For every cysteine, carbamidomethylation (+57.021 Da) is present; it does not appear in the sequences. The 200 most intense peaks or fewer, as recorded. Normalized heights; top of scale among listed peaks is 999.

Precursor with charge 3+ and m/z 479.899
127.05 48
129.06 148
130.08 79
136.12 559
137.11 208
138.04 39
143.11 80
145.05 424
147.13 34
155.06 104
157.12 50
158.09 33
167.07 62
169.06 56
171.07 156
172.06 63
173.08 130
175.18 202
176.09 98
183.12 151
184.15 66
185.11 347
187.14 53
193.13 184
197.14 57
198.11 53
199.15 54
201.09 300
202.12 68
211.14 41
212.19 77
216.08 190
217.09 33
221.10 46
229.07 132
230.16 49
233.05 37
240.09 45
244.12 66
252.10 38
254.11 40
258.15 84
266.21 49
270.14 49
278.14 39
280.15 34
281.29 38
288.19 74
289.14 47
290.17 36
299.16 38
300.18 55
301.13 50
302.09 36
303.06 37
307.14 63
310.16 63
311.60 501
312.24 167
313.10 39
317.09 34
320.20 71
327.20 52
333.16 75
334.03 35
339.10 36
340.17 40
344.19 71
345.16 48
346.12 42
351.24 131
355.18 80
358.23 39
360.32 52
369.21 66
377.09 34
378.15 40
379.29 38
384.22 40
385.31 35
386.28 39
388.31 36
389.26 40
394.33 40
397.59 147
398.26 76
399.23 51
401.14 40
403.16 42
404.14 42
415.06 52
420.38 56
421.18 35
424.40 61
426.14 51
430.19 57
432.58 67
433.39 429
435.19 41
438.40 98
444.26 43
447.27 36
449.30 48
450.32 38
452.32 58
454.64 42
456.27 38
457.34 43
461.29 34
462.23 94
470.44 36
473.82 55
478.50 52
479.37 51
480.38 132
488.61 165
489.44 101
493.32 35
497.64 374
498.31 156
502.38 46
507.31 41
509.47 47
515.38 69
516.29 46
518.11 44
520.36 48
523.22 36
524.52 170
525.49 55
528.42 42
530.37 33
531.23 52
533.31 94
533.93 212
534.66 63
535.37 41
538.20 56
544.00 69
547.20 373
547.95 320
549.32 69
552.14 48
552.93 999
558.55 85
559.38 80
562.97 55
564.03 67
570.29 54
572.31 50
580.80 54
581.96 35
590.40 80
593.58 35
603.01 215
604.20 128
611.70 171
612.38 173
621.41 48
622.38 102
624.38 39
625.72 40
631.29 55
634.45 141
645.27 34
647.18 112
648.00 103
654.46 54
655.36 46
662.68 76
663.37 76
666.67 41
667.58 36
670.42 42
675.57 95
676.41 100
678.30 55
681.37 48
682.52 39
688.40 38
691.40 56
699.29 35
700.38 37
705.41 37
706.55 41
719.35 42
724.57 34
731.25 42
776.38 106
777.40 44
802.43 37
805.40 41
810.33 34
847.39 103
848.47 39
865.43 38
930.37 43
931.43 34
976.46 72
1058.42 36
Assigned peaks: 145.05 -> b2 | 185.11 -> y1 | 216.08 -> b3 | 311.60 -> y5^2+ | 351.24 -> y2 | 397.59 -> y7^2+ | 433.39 -> y8^2+ | 462.23 -> y3-H2O | 497.64 -> y9^2+ | 533.31 -> y4-H2O | 547.20 -> y10^2+ | 603.01 -> y11-H2O^2+ | 611.70 -> y11^2+ | 622.38 -> y5 | 647.18 -> y12^2+ | 865.43 -> y8
Matches:
1) SGAEVEAGDAAER(+10.01)R(+10.01), 0.99
Elemental formula: C43[13C]12H92N12[15N]8O24
Cleavages seen: 9 of 13
Organism: Homo sapiens
Order not shown by the fragments: S1-G2, G8-D9, A10-E12

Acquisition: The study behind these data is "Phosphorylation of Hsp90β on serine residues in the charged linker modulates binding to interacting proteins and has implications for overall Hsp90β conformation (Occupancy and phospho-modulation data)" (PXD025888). Organism: Homo sapiens. For these measurements the instrument was Orbitrap Fusion. MS2 resolution: low (0.5 m/z tolerance).